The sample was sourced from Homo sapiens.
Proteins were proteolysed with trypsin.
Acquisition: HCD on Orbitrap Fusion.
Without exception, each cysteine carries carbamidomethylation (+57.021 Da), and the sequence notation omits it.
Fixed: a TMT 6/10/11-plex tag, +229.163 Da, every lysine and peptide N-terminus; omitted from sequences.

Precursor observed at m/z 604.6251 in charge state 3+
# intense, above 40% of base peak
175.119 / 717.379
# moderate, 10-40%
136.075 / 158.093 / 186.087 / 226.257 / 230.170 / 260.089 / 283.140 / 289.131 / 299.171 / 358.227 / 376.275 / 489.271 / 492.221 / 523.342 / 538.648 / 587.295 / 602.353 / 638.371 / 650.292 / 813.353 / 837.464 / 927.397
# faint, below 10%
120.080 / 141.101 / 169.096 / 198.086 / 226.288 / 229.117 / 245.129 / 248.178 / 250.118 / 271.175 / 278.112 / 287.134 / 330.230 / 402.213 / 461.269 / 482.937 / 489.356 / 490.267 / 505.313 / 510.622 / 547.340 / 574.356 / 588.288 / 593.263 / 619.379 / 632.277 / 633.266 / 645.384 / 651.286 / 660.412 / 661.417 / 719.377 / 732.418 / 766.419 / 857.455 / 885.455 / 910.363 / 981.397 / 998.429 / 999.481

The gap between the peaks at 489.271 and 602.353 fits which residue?
Difference 113.082, in line with leucine or isoleucine (L/I) (residue mass 113.084).

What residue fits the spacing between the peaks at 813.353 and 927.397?
The step is 114.044; asparagine (N) has residue mass 114.043 and matches it.

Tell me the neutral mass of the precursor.
The calculation (m/z − 1.00728) × 3 returns 1810.853 Da.

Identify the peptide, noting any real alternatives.
1. QMLDPANYGTGMER - 99%

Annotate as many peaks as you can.
y_1	175.119
y_4	492.221
y_5	593.263
y_6	650.292
y_7	813.353
y_8	927.397
y_9	998.429
b_1	358.227
b_2	489.271
b_3	602.353
b_4	717.379
b_6	885.455
y_1-NH3	158.093
y_2-NH3	287.134
y_6-H2O	632.277
y_6-NH3	633.266
y_8-NH3	910.363
y_9-NH3	981.397
a_1	330.230
a_2	461.269
a_3	574.356
internal PA-CO	141.101
internal PA	169.096
internal AN	186.087
internal LD	229.117
internal ML	245.129
internal NY-CO	250.118
internal NY	278.112
internal PAN	283.140
immonium Y	136.075
tag ion	230.170